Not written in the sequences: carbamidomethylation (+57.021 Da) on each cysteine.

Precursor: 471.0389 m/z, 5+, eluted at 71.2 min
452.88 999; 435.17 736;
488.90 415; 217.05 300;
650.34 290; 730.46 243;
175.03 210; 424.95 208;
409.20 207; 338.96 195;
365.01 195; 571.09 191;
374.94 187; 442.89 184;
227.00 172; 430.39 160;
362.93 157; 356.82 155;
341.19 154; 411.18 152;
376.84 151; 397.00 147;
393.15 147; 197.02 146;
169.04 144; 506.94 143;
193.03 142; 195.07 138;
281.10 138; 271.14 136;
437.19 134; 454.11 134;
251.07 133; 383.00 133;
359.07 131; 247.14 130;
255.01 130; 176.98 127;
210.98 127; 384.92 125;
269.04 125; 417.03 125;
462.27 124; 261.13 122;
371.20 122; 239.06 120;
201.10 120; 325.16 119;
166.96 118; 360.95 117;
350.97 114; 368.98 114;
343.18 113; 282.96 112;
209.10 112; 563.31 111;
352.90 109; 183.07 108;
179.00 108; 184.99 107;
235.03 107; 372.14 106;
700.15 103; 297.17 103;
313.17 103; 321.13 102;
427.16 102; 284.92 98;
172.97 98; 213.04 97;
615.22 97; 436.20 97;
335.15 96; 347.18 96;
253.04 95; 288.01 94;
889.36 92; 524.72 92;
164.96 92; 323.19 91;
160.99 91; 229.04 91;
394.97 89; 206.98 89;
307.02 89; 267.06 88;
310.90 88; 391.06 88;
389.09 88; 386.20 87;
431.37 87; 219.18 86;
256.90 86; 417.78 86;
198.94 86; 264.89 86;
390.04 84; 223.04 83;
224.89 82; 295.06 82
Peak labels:
- y1, 175.03
- y2, 288.01
- b3, 365.01
- y3, 435.17
- y3+i, 436.20
- y4, 563.31
- b5, 615.22
- y5, 650.34
- b13²⁺, 730.46
- b7, 889.36
Proposed sequence: INHHLHHPPSSSDEISQFLR, probability 0.99
Modified residues: none
Monoisotopic mass: 2350.1567 Da
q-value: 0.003
Observed mass: 2350.158 Da
Stretches of unproven order: I1-H3, H4-L5, P8-D13, E14-I15

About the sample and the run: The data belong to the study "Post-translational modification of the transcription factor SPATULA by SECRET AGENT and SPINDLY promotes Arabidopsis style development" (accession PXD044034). The specimen is from Arabidopsis thaliana. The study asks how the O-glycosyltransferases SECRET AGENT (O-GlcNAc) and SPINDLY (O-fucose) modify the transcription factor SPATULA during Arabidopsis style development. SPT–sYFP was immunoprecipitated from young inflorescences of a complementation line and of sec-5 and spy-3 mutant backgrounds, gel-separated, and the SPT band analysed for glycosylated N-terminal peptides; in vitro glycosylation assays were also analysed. The protein sample was treated with trypsin for digestion. Spectra were acquired by HCD fragmentation; the instrument was Orbitrap Fusion. Expect fragment mass errors of up to 0.5 m/z.